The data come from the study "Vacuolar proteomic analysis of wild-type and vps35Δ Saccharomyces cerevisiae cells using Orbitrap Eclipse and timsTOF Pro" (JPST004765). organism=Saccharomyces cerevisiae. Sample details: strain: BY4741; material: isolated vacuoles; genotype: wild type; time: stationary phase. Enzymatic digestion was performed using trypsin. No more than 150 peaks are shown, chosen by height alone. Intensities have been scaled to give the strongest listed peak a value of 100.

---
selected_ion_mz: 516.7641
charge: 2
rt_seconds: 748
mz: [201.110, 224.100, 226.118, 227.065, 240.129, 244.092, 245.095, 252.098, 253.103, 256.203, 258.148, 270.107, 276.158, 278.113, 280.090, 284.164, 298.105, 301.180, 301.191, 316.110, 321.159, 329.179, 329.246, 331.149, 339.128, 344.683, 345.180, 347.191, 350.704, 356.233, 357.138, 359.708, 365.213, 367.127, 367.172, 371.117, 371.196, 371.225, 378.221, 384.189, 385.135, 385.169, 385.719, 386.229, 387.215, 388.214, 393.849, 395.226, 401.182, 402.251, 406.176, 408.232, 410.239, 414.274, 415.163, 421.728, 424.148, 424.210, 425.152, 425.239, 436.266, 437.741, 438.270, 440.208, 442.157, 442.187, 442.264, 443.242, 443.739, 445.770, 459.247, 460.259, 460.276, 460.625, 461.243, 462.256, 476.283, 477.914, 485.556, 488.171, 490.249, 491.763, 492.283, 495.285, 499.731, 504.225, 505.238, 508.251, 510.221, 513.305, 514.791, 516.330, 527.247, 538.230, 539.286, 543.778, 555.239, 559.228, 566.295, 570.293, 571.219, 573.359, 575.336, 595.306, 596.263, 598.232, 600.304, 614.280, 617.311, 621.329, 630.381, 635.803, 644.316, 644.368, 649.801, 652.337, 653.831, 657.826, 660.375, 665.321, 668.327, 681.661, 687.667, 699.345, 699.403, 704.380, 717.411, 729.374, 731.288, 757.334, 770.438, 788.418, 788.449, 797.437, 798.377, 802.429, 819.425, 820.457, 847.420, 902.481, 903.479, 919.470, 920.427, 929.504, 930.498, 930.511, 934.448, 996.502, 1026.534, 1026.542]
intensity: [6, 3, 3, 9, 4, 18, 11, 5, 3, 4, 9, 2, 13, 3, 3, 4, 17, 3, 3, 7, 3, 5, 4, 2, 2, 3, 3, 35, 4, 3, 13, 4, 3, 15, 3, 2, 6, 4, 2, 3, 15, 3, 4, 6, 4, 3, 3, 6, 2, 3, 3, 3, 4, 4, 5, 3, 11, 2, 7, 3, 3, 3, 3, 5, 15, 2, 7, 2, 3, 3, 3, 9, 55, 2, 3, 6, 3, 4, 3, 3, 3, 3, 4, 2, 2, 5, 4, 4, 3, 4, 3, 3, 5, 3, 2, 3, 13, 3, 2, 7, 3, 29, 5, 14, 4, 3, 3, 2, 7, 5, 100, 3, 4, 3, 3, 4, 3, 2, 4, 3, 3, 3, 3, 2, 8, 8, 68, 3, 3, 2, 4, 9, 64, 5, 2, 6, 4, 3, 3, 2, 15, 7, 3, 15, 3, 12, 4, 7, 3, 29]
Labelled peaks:
y2	276.158
y3	347.191
y4	460.276
y5	573.359
y6	630.381
y7	717.411
y8	788.449
y9	903.479
b3	316.110
y2-18	258.148
y3-18	329.179
y4-18	442.264
y4-17	443.242
y7-18	699.403
y8-18	770.438
y8-18^2	385.719
b2-18	227.065
b3-18	298.105
b4-18	385.135
b5-18	442.157
b6-18	555.239
b7-18	668.327
p-17^2	508.251
internal-SGLL	371.225
Candidate peptides:
* EDASGLLAEK, 0.99
Modified residues: none
Formula: C43H73N11O18
Theoretical neutral mass: 1031.5135 Da
Mass error: +0.1 ppm
Intensity explained: 47%
Bonds covered: 8 of 9
Protein's organism: Saccharomyces cerevisiae
Order taken from the database: E9-K10